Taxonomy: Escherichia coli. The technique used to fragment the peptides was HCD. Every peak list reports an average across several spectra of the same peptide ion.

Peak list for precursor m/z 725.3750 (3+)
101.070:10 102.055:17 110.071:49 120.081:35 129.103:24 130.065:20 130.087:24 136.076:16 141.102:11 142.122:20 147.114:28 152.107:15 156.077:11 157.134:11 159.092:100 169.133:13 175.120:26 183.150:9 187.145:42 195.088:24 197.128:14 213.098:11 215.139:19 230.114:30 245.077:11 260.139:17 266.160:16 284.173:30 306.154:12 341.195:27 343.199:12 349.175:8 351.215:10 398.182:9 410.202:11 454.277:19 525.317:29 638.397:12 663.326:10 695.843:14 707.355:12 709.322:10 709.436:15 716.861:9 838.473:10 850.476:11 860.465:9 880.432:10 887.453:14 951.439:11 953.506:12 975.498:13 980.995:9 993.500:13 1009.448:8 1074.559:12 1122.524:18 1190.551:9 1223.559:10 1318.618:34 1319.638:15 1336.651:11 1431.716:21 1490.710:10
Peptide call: LTWTQLLDEVDEALALGHK with a sodium ion in place of a proton (+21.982 Da); the site is not settled
Conf.: almost certain
Source protein: 5-methyltetrahydropteroyltriglutamate--homocysteine methyltransferase (metE, P25665)
Species: Escherichia coli
Peak labels: 147.11 is y1, 284.17 is y2, 341.20 is y3, 454.28 is y4, 525.32 is y5, 638.40 is y6, 709.44 is y7, 838.47 is y8, 975.50 is y9, 1074.56 is y10, 1318.62 is y12, 1431.72 is y13, 887.45 is y16 2+, 215.14 is b2, 1336.65 is b11, 129.10 is y1-H2O, 130.09 is y1-NH3, 266.16 is y2-H2O, 707.36 is y13-H2O 2+, 197.13 is b2-H2O, 953.51 is b8-H2O, 1319.64 is b11-NH3, 187.15 is a2, 195.09 is int. GH, 230.11 is int. TQ, 245.08 is int. DE, 343.20 is int. TQL, 101.07 is immonium Q, 102.06 is immonium E, 110.07 is immonium H, 159.09 is immonium W